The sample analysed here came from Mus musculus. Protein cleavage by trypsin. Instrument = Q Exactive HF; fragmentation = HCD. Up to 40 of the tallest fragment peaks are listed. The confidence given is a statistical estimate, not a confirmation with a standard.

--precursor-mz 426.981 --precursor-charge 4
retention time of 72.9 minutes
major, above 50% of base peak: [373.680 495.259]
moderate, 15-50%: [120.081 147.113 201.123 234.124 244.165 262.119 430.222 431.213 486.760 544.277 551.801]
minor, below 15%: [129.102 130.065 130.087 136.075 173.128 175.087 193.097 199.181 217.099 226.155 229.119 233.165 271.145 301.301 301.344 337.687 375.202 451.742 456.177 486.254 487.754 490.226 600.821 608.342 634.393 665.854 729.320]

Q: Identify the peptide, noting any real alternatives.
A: NFLDLISSSGRRDPK
Confidence in the match: confident

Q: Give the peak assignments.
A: 120.081 immonium F, 129.102 y1-H2O, 130.087 y1-NH3, 147.113 y1, 173.128 int(IS-CO), 201.123 int(IS), 226.155 y2-H2O, 229.119 int(LD), 234.124 a2, 244.165 y2, 262.119 b2, 375.202 b3, 451.742 y8++, 486.254 y9-H2O++, 490.226 b4, 495.259 y9++, 551.801 y10++, 608.342 y11++, 665.854 y12++

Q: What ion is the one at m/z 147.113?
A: The annotation at m/z 147.113 is y1, which stands for the last residue (K), charge 1+.

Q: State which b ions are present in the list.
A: b2, b3 and b4.

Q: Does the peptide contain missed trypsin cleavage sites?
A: The peptide has 2, after R11 and R12.

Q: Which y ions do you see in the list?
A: y1, y2, y8, y9, y10, y11 and y12.